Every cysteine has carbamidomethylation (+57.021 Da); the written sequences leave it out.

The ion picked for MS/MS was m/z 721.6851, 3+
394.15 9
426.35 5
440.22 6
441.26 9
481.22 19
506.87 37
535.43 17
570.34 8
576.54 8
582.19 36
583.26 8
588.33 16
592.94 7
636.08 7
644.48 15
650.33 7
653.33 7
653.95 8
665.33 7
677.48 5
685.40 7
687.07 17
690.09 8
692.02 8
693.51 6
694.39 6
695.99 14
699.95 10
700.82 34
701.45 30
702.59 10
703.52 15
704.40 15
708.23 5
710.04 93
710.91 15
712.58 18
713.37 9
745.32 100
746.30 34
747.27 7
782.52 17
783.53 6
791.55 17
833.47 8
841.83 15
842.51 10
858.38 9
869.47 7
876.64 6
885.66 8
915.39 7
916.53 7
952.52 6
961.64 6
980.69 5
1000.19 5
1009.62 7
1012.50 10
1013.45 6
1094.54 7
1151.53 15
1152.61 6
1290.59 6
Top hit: KLALGSFFDDGPGIYTSCSK
Posterior probability: 99%
PTMs: only the fixed ones
Bond coverage: 12 of 19
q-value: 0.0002
Observed mass: 2162.033 Da
Cleavage: one end was not made by the enzyme
Stretches of unproven order: K1-L4, G5-S6, C18-K20
Interpreted peaks:
* 745.32 = y6
* 710.04 = b14^2
* 506.87 = y9^2
* 582.19 = y5
* 700.82 = b14-H2O^2
* 746.30 = y6 M+1
* 481.22 = y4
* 535.43 = y10^2
* 791.55 = b15^2
* 782.52 = b15-H2O^2
* 841.83 = b16^2
* 644.48 = b13-H2O^2
* 1151.53 = b11
* 1012.50 = y9
* 394.15 = y3
* 858.38 = y7
* 583.26 = y5 M+1
* 570.34 = b6
* 885.66 = b17^2
* 650.33 = y12^2
* 653.33 = b13^2
* 915.39 = y8
* 592.94 = y11^2
* 869.47 = y16^2
* 1094.54 = b10
* 1013.45 = y9 M+1
* 1152.61 = b11 M+1
* 426.35 = b4

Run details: Instrument: Orbitrap Fusion ETD, CID. Expect fragment mass errors of up to 0.5 m/z. Source: synthetic peptides.